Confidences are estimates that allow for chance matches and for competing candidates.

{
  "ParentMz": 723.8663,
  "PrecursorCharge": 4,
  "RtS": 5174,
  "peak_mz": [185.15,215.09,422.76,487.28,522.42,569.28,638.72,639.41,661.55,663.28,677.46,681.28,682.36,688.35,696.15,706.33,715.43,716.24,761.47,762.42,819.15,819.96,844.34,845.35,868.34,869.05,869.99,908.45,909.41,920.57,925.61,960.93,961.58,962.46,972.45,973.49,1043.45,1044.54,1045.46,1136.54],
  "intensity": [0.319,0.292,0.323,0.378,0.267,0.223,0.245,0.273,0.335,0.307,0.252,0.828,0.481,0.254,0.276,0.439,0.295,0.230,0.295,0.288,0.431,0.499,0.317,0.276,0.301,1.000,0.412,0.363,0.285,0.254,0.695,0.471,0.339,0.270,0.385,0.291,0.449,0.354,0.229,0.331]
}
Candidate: VHTVEDYQAIVDAEWN(deam)ILYDKLEK
ID confidence: 0.50
Close rivals: VHTVEDYQAIVDAEWNILYDKLEK with an M+1 precursor (prob. 0.20); something else (prob. 0.30)
The 1 Da shift has two readings: isotope or deamidation.
Neutral mass: 2891.436 Da
Fragment assignments, assuming the first:
b7++: 422.76
b9++: 522.42
y9++: 569.28
b6-H2O+: 663.28
b6+: 681.28
b6+ isotope: 682.36
b7+: 844.34
y14++: 869.05
y7+: 908.45
y15++: 925.61
y16++: 960.93
b8+: 972.45
b8+ isotope: 973.49
b9+: 1043.45
b9+ isotope: 1044.54
y9+: 1136.54

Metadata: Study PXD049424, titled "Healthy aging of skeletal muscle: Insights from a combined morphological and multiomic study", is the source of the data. The sample under study is from Homo sapiens. Peptides were produced with trypsin as the protease. Spectra were recorded on Orbitrap Fusion Lumos using HCD fragmentation. Fragment masses are of low resolution, good to about 0.5 m/z.